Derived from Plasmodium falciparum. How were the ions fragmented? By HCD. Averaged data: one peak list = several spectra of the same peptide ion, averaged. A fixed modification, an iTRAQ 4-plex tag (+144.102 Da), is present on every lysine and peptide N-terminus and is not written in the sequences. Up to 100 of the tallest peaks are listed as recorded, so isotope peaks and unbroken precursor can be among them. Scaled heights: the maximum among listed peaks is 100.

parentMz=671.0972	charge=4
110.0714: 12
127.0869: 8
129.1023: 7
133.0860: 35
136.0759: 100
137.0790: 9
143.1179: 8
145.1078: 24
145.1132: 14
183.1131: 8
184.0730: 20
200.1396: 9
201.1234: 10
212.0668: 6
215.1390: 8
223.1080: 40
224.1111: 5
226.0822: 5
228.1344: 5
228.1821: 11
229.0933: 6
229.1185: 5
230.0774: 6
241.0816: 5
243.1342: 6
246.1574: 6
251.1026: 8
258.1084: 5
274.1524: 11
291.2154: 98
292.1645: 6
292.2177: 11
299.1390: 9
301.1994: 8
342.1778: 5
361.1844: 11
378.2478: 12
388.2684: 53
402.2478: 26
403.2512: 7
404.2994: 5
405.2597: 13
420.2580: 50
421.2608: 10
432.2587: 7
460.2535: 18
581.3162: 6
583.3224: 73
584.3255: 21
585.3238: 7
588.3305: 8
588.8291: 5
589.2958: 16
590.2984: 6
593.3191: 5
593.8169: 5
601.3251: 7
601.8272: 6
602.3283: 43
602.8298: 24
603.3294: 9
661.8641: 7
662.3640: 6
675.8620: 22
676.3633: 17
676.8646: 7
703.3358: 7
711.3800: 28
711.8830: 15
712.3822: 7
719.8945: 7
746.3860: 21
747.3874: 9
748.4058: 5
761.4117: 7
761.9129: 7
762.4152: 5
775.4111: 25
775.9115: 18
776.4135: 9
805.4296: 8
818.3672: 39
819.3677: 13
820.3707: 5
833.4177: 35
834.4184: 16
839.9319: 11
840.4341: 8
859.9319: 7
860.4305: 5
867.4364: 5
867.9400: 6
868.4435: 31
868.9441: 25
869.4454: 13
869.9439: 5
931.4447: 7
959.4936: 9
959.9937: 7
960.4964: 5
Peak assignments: [(291.2154, "y1 +K"), (420.2580, "y2 +E"), (583.3224, "y3 +Y"), (292.1645, "y3++"), (746.3860, "y4 +Y"), (833.4177, "y5 +S"), (274.1524, "b1 +E"), (361.1844, "b2 +S"), (460.2535, "b3 +V"), (589.2958, "b4 +E"), (703.3358, "b5 +N"), (818.3672, "b6 +D"), (931.4447, "b7 +I"), (602.3283, "b8++ +K"), (675.8620, "b9++ +F"), (711.3800, "b10++ +A"), (775.4111, "b11++ +Q"), (839.9319, "b12++ +E"), (868.4435, "b13++ +G"), (402.2478, "y2-H2O"), (593.3191, "b8-H2O++"), (593.8169, "b8-NH3++"), (859.9319, "b13-NH3++"), (959.4936, "b15-H2O++"), (246.1574, "a1"), (432.2587, "a3"), (183.1131, "internal-IS-H2O"), (201.1234, "internal-IS"), (223.1080, "internal-SY-CO"), (229.1185, "internal-VE"), (230.0774, "internal-ND"), (251.1026, "internal-SY"), (258.1084, "internal-QE"), (136.0759, "immonium Y"), (145.1078, "intact tag"), (137.0790, "immonium Y isotope"), (224.1111, "internal-SY-CO isotope"), (292.2177, "y1 isotope"), (403.2512, "y2-H2O isotope"), (421.2608, "y2 isotope"), (584.3255, "y3 isotope"), (585.3238, "y3 2nd isotope"), (590.2984, "b4 isotope"), (602.8298, "b8++ isotope"), (603.3294, "b8++ 2nd isotope"), (676.3633, "b9++ isotope"), (676.8646, "b9++ 2nd isotope"), (711.8830, "b10++ isotope"), (712.3822, "b10++ 2nd isotope"), (747.3874, "y4 isotope"), (775.9115, "b11++ isotope"), (776.4135, "b11++ 2nd isotope"), (819.3677, "b6 isotope"), (820.3707, "b6 2nd isotope"), (834.4184, "y5 isotope"), (840.4341, "b12++ isotope"), (860.4305, "b13-NH3++ isotope"), (868.9441, "b13++ isotope"), (869.4454, "b13++ 2nd isotope"), (869.9439, "b13++ 3rd isotope"), (959.9937, "b15-H2O++ isotope"), (960.4964, "b15-H2O++ 2nd isotope")]
Plausible peptides: {"ESVENDIKFAQEGISYYEK": "secure, 99%"}
Modified residues: only the fixed ones
Elemental formula: C112[13C]9H185N26[15N]3O39
Explained intensity: 75%
From protein: Merozoite surface protein 1 (MSP1, Q8I0U8)
Protein's organism: Plasmodium falciparum
Residues the ladder does not order: none